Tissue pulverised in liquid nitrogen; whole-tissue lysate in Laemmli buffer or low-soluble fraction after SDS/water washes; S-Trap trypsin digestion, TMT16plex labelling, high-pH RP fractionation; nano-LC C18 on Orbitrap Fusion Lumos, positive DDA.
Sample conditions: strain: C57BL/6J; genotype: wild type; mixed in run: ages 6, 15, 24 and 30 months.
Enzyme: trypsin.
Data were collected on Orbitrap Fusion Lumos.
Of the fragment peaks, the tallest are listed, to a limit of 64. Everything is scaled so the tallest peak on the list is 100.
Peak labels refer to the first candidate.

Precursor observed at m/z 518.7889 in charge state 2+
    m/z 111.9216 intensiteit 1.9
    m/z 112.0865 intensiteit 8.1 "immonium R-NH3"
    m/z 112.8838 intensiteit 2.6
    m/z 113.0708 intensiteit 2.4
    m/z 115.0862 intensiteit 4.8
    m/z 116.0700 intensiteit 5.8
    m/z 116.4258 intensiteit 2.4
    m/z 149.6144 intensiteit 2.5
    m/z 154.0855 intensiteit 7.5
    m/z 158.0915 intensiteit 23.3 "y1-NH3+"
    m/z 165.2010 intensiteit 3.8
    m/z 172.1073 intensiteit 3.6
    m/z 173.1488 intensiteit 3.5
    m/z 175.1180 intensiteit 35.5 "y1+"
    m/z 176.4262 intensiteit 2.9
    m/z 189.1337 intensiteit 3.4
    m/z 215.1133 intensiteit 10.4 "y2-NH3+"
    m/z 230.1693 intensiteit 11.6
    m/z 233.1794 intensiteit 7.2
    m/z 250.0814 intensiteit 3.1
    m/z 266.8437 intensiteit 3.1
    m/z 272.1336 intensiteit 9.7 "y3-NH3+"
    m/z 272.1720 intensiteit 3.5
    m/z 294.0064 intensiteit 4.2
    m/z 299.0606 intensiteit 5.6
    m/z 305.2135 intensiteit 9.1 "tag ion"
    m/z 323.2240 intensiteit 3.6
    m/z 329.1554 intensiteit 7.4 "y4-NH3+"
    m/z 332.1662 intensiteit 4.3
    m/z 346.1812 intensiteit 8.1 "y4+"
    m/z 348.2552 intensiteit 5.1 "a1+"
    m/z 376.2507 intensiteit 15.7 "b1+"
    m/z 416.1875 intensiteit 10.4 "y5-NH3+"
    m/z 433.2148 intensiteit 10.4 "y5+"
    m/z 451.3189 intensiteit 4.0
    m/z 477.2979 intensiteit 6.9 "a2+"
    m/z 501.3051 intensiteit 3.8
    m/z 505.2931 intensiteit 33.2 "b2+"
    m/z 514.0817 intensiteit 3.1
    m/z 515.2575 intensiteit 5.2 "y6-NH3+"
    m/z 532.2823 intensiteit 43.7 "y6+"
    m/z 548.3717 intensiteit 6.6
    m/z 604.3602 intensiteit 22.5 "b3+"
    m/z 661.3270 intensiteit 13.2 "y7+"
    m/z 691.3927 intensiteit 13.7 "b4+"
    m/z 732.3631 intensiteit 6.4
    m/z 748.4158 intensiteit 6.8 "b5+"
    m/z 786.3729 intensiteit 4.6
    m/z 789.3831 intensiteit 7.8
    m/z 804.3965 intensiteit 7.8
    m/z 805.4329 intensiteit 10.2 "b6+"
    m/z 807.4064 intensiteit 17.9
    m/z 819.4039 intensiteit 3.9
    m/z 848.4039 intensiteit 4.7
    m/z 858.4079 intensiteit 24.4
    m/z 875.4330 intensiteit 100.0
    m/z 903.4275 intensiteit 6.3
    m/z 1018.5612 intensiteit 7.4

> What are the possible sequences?
[TMTpro]-AEVSGGGR
P(correct): 0.99

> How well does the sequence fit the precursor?
Calculated m/z 518.7890 implies an error of -0.1 ppm.

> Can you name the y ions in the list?
y1, y4, y5, y6 and y7.

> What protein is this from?
Large ribosomal subunit protein uL4m (Mrpl4, Q9DCU6), residues 118 to 125.